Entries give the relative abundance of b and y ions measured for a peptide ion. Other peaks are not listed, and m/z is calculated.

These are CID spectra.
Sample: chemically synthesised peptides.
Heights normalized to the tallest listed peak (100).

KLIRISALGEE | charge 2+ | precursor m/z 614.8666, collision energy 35
541.3400 / 100 [b10²⁺]
895.6088 / 49 [b8]
782.5247 / 27 [b7]
1100.6310 / 22 [y10]
987.5469 / 20 [y9]
448.3080 / 16 [b8²⁺]
952.6302 / 16 [b9]
605.2777 / 15 [y6]
711.4875 / 12 [b6]
447.2086 / 11 [y4]
1081.6729 / 11 [b10]
518.2457 / 10 [y5]
511.3715 / 9 [b4]
334.1245 / 8 [y3]
550.8192 / 8 [y10²⁺]
624.4556 / 8 [b5]
874.4629 / 8 [y8]
476.8188 / 7 [b9²⁺]
277.1030 / 3 [y2]
355.2704 / 3 [b3]
718.3618 / 3 [y7]
242.1863 / 2 [b2]
391.7660 / 2 [b7²⁺]
494.2771 / 2 [y9²⁺]

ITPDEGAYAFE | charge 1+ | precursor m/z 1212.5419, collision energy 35
998.4102 / 100 [y9]
1065.4888 / 46 [b10]
918.4203 / 36 [b9]
847.3832 / 16 [b8]
684.3199 / 5 [b7]
786.3304 / 4 [y7]
657.2878 / 2 [y6]
1099.4579 / 2 [y10]
901.3574 / 1 [y8]

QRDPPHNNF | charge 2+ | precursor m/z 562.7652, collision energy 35
400.1939 / 100 [b3]
725.3365 / 78 [y6]
480.2257 / 11 [b8²⁺]
531.2310 / 10 [y4]
423.2043 / 7 [b7²⁺]
731.3583 / 7 [b6]
394.1721 / 3 [y3]
628.2838 / 3 [y5]
285.1670 / 2 [b2]
497.2467 / 2 [b4]
840.3635 / 2 [y7]

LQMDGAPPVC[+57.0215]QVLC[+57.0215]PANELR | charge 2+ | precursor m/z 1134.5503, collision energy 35
826.9160 / 100 [y14²⁺]
1652.8247 / 43 [y14]
699.3784 / 31 [y6]
859.4091 / 21 [y7]
1569.7222 / 15 [b14]
972.4931 / 11 [y8]
1013.9790 / 9 [y18²⁺]
1359.6508 / 9 [y11]
1409.6915 / 9 [b13]
616.2759 / 7 [b6]
890.9453 / 7 [y16²⁺]
1071.5615 / 6 [y9]
909.4499 / 4 [b9]
1296.6075 / 4 [b12]
1555.7720 / 4 [y13]
1197.5391 / 3 [b11]
1199.6201 / 3 [y10]
488.2173 / 2 [b4]
531.2885 / 2 [y4]
948.4587 / 2 [y17²⁺]
1069.4805 / 2 [b10]
1780.8833 / 2 [y16]
862.4346 / 1 [y15²⁺]
1737.8121 / 1 [b16]

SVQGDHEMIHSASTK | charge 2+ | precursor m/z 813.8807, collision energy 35
997.4407 / 100 [b9]
1140.5466 / 93 [y10]
630.3206 / 92 [y6]
1134.4996 / 67 [b10]
646.7880 / 63 [b12²⁺]
874.4451 / 61 [y8]
493.2617 / 55 [y5]
1003.4877 / 47 [y9]
743.4046 / 46 [y7]
720.8304 / 45 [y13²⁺]
753.3162 / 45 [b7]
1312.5950 / 45 [y12]
570.7770 / 41 [y10²⁺]
656.8011 / 41 [y12²⁺]
690.3041 / 41 [b13²⁺]
884.3567 / 39 [b8]
740.8279 / 37 [b14²⁺]
624.2736 / 26 [b6]
1292.5688 / 25 [b12]
611.2695 / 24 [b11²⁺]
770.3646 / 21 [y14²⁺]
1221.5317 / 21 [b11]
335.1925 / 17 [y3]
487.2147 / 17 [b5]
628.2904 / 17 [y11²⁺]
1255.5736 / 17 [y11]
406.2296 / 14 [y4]
567.7535 / 12 [b10²⁺]
1379.6008 / 9 [b13]
315.1663 / 4 [b3]
502.2475 / 4 [y9²⁺]
248.1605 / 3 [y2]
499.2240 / 3 [b9²⁺]
372.1878 / 1 [b4]
442.6820 / 1 [b8²⁺]

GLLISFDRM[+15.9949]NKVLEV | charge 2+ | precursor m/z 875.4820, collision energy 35
816.9425 / 100 [b14²⁺]
695.8792 / 88 [b12²⁺]
752.4213 / 32 [b13²⁺]
701.4192 / 27 [y6]
1004.5557 / 22 [y8]
1163.5878 / 20 [b10]
631.3813 / 18 [b6]
746.4083 / 18 [b7]
1291.6827 / 15 [b11]
284.1969 / 12 [b3]
646.3450 / 12 [b11²⁺]
733.8872 / 12 [y12²⁺]
484.3130 / 8 [b5]
677.3452 / 8 [y11²⁺]
790.4293 / 8 [y13²⁺]
902.5094 / 8 [b8]
1119.5826 / 8 [y9]
1353.6831 / 8 [y11]
397.2809 / 5 [b4]
502.7815 / 5 [y8²⁺]
560.2950 / 5 [y9²⁺]
582.2975 / 5 [b10²⁺]
633.8292 / 5 [y10²⁺]
846.9713 / 5 [y14²⁺]
848.4546 / 5 [y7]
1049.5448 / 5 [b9]
1266.6511 / 5 [y10]
1390.7511 / 5 [b12]
459.2813 / 2 [y4]
587.3763 / 2 [y5]

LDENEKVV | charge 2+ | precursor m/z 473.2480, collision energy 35
828.4098 / 100 [b7]
414.7085 / 51 [b7²⁺]
717.3777 / 48 [y6]
229.1183 / 34 [b2]
729.3414 / 29 [b6]
588.3351 / 15 [y5]
832.4047 / 14 [y7]
217.1547 / 12 [y2]
345.2496 / 12 [y3]
358.1609 / 12 [b3]
601.2464 / 12 [b5]
359.1925 / 5 [y6²⁺]
365.1743 / 5 [b6²⁺]
416.7060 / 2 [y7²⁺]

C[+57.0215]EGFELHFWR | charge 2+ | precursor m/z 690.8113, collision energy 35
645.3256 / 100 [y4]
508.2667 / 54 [y3]
873.3560 / 54 [b7]
546.2747 / 46 [y8²⁺]
758.4097 / 36 [y5]
1091.5421 / 36 [y8]
887.4523 / 34 [y6]
361.1983 / 32 [y2]
379.7085 / 32 [y5²⁺]
510.7158 / 24 [b8²⁺]
1020.4244 / 22 [b8]
347.1020 / 18 [b3]
290.0805 / 12 [b2]
623.2130 / 12 [b5]
1034.5206 / 12 [y7]
517.7640 / 10 [y7²⁺]
1206.5037 / 10 [b9]
494.1704 / 8 [b4]
610.7960 / 8 [y9²⁺]
736.2971 / 8 [b6]
444.2298 / 4 [y6²⁺]
603.7555 / 4 [b9²⁺]

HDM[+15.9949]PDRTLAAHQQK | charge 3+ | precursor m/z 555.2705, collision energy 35
763.8726 / 100 [y13²⁺]
706.3592 / 79 [y12²⁺]
526.8016 / 63 [y9²⁺]
632.8415 / 53 [y11²⁺]
759.3493 / 53 [b13²⁺]
695.3201 / 47 [b12²⁺]
253.0931 / 42 [b2]
540.2889 / 42 [y4]
631.2908 / 42 [b11²⁺]
384.6583 / 26 [b6²⁺]
491.7242 / 26 [b8²⁺]
612.2083 / 26 [b5]
682.3631 / 21 [y6]
400.1285 / 16 [b3]
497.1813 / 16 [b4]
768.3093 / 16 [b6]
275.1714 / 11 [y2]
403.2299 / 11 [y3]
562.7613 / 11 [b10²⁺]
611.3260 / 11 [y5]
448.7511 / 5 [y8²⁺]

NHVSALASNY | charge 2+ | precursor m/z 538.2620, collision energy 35
693.3679 / 100 [b7]
622.3307 / 78 [b6]
383.1561 / 60 [y3]
454.1932 / 51 [y4]
438.2096 / 43 [b4]
780.3999 / 41 [b8]
894.4428 / 41 [b9]
447.7250 / 39 [b9²⁺]
296.1241 / 29 [y2]
347.1876 / 25 [b7²⁺]
182.0812 / 22 [y1]
390.7036 / 12 [b8²⁺]
509.2467 / 10 [b5]
567.2773 / 10 [y5]
311.6690 / 4 [b6²⁺]
351.1775 / 3 [b3]
638.3144 / 3 [y6]
725.3464 / 3 [y7]
252.1091 / 2 [b2]
824.4149 / 2 [y8]
481.2405 / 1 [y9²⁺]